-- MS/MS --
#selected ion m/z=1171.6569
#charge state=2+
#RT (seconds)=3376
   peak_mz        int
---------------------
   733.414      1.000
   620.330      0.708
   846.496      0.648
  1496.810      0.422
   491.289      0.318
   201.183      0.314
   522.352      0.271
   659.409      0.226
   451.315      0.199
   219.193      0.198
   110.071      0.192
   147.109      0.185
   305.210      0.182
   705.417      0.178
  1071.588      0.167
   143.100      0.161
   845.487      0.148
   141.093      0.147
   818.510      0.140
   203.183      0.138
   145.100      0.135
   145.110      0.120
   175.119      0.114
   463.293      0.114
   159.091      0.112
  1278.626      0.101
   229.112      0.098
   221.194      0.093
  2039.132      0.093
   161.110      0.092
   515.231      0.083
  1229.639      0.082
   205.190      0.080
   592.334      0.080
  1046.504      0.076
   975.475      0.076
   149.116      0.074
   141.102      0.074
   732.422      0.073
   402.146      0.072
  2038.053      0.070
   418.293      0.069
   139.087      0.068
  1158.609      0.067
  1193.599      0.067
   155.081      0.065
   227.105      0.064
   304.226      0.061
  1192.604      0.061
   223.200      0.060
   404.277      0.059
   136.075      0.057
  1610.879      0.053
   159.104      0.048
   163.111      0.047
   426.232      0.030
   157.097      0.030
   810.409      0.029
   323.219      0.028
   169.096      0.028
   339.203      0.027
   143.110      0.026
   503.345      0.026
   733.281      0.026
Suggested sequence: [iTRAQ8plex]-WELIPGIASPEWHAK[iTRAQ8plex] 0.99
Elemental formula: C97[13C]14H168N26[15N]2O27
Calculated mass: 2341.3044 Da
Cleavages seen: 11 of 14
Residues whose order the peaks leave open: P5-I7, P10-E11
Marked peaks:
ion	m/z
y1	451.32
y2	522.35
y3	659.41
y4	845.49
y6	1071.59
y7	1158.61
y8	1229.64
y11	1496.81
b1	491.29
b2	620.33
b3	733.41
b4	846.50
a1	463.29
a2	592.33
a3	705.42
internal PG	155.08
internal PGIA	339.20
internal PGIAS	426.23
imm H	110.07
imm W	159.09
whole tag	305.21

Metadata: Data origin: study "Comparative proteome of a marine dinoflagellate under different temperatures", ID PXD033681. The specimen is from Prorocentrum donghaiense. The sample: material: cells; medium: K medium in filtered seawater (30 psu); itraq mix: 19, 22, 25 and 28 °C, two biological replicates each. Protease for the digest: trypsin. Setup: Q Exactive, HCD.